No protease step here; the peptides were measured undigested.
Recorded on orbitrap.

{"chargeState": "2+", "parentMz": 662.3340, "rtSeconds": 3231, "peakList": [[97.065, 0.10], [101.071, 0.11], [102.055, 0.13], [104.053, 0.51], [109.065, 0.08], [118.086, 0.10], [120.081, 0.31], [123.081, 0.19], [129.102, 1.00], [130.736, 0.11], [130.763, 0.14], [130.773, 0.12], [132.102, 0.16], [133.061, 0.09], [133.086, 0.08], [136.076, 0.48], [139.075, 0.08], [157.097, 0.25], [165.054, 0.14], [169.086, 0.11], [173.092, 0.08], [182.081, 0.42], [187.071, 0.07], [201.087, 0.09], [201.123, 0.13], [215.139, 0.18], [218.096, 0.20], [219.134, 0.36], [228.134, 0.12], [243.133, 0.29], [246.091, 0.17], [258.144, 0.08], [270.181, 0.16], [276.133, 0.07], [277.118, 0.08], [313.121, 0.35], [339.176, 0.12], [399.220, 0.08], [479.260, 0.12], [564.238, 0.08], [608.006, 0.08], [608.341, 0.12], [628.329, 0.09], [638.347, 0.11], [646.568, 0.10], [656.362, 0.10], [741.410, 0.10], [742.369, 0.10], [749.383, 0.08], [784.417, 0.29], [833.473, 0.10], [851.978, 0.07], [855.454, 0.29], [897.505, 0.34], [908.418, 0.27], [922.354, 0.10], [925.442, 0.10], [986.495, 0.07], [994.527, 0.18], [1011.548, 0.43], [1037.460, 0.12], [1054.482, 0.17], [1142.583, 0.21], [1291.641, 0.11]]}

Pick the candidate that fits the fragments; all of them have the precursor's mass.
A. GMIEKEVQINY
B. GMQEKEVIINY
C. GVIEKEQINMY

Candidate C.

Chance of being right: 0.99
What each peak is: 101.071 Q immonium; 102.055 E immonium; 104.053 M immonium; 129.102 a2; 136.076 Y immonium; 157.097 b2; 182.081 y1; 215.139 int(IE-CO); 218.096 int(NM-CO); 228.134 int(IN); 243.133 int(IE); 246.091 int(NM); 258.144 int(EK); 270.181 b3; 313.121 y2; 399.220 b4; 638.347 b6-H2O; 656.362 b6; 784.417 b7; 897.505 b8; 908.418 y7-NH3; 925.442 y7; 994.527 b9-NH3; 1011.548 b9; 1037.460 y8-NH3; 1054.482 y8; 1142.583 b10